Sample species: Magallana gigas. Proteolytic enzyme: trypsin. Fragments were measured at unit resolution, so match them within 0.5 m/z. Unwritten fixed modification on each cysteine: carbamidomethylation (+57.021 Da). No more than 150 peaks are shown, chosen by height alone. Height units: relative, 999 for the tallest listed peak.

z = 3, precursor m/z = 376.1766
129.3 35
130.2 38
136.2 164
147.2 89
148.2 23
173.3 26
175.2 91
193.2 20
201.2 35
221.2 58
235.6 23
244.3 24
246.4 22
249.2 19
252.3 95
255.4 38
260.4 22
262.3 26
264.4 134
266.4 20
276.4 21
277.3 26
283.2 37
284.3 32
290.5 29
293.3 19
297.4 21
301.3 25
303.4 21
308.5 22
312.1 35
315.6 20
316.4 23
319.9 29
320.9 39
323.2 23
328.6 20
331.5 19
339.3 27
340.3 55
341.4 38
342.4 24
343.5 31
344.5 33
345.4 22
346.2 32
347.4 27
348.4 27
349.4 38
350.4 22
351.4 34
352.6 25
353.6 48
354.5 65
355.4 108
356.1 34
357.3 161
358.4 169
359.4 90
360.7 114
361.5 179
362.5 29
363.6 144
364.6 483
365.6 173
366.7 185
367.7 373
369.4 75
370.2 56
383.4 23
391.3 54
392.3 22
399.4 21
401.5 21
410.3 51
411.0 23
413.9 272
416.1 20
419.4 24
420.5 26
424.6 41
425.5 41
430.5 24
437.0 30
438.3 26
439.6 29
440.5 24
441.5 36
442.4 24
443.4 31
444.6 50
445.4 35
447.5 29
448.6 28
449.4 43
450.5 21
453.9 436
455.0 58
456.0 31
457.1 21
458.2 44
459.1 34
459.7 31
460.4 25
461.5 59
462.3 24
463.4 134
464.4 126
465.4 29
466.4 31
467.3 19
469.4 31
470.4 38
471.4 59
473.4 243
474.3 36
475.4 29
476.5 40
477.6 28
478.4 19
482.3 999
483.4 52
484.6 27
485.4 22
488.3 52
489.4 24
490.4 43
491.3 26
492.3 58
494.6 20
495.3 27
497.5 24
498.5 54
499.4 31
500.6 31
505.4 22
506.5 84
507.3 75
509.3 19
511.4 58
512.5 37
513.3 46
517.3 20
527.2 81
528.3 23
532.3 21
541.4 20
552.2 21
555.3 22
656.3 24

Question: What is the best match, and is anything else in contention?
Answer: {"YGSYEGSVHK": "confident"}

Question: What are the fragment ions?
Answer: 147.2 y1, 527.2 y5, 264.4 y5++, 453.9 y8++, 482.3 y9++, 473.4 y9-H2O++, 363.6 b7-H2O++, 136.2 imm. Y, 528.3 y5 isotope

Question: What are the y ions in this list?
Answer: y1, y5, y8 and y9.

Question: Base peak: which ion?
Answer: m/z 482.3 is due to y9++, that is, the last 9 residues (GSYEGSVHK), charge 2+.

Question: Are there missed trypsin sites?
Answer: None.